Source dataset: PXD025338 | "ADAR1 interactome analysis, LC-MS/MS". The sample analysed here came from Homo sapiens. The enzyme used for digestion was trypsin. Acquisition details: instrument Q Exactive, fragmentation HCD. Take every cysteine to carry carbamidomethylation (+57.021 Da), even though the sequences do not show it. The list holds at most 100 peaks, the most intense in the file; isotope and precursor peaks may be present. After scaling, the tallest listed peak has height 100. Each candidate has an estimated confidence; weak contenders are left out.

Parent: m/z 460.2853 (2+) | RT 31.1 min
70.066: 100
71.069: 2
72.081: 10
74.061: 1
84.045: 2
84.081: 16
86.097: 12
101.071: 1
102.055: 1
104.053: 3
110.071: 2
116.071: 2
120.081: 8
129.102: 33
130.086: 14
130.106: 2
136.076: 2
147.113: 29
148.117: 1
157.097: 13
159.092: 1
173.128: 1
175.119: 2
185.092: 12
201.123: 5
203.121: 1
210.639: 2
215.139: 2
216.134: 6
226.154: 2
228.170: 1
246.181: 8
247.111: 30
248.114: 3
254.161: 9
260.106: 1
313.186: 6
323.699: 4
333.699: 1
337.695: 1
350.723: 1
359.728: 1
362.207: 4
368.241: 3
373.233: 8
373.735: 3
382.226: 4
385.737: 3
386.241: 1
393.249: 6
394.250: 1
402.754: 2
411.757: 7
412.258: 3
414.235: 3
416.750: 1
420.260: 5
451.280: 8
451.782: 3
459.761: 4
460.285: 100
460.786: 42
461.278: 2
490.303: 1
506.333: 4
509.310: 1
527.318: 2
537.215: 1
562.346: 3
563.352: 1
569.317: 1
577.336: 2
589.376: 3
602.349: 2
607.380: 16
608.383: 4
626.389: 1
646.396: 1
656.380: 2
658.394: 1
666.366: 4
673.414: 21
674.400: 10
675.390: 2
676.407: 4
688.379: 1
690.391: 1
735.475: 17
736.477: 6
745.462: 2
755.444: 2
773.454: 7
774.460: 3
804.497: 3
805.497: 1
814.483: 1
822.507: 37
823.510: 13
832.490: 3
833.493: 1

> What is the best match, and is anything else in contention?
  PSKTLFVK - confident, 99%

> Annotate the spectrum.
70.07: immonium P | 71.07: immonium P 13C | 72.08: immonium V | 74.06: immonium T | 84.08: immonium K-NH3 | 86.10: immonium L/I | 120.08: immonium F | 129.10: y(1)-H2O | 130.09: y(1)-NH3 | 130.11: y(1)-H2O 13C | 147.11: y(1) | 148.12: y(1) 13C | 157.10: a(2) | 185.09: b(2) | 215.14: int(TL) | 216.13: int(SK) | 228.17: y(2)-H2O | 246.18: y(2) | 313.19: b(3) | 337.70: b(6) 2+ | 359.73: y(6)-NH3 2+ | 362.21: int(TLF) | 368.24: y(6) 2+ | 386.24: a(4) | 393.25: y(3) | 394.25: y(3) 13C | 402.75: y(7)-H2O 2+ | 411.76: y(7) 2+ | 412.26: y(7) 2+ 13C | 414.24: b(4) | 451.28: precursor-H2O 2+ | 451.78: precursor-H2O 2+ 13C | 460.29: precursor 2+ | 460.79: precursor 2+ 13C | 461.28: int(TLFV) | 490.30: int(KTLF) | 506.33: y(4) | 509.31: b(5)-H2O | 527.32: b(5) | 589.38: y(5)-H2O | 607.38: y(5) | 608.38: y(5) 13C | 656.38: b(6)-H2O | 735.48: y(6) | 736.48: y(6) 13C | 745.46: a(7) | 755.44: b(7)-H2O | 773.45: b(7) | 774.46: b(7) 13C | 804.50: y(7)-H2O | 805.50: y(7)-H2O 13C | 822.51: y(7) | 823.51: y(7) 13C

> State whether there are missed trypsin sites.
1 missed: after K3.

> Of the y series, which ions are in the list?
y1, y2, y3, y4, y5, y6 and y7.